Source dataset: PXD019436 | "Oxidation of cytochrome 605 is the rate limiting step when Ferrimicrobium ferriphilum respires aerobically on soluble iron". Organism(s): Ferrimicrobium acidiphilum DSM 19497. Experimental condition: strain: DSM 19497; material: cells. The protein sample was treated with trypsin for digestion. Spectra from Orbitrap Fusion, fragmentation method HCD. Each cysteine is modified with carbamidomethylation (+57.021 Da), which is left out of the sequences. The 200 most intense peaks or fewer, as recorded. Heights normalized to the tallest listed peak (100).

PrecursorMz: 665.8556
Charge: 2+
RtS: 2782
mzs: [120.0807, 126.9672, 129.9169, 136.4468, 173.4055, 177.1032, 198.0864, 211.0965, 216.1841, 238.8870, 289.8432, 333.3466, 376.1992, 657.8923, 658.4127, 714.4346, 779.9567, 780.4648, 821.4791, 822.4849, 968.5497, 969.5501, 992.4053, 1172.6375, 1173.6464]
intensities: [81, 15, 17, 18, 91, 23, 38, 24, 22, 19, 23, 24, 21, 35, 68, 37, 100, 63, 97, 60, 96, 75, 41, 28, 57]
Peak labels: 658.4127 is y6, 821.4791 is y7 +Y, 968.5497 is y8 +F, 1172.6375 is y10 +GF, 198.0864 is b3-H2O, 120.0807 is immonium F, 822.4849 is y7 M+1, 969.5501 is y8 M+1
Matches:
  GTGFFYGIELVK (highly likely, 90%)
Modified residues: none; Calculated monoisotopic mass: 1329.6969 Da; Precursor mass error: -0.2 ppm; Matched intensity: 46%; Backbone bonds with an ion: 4 of 11; Protein's organism: Ferrimicrobium acidiphilum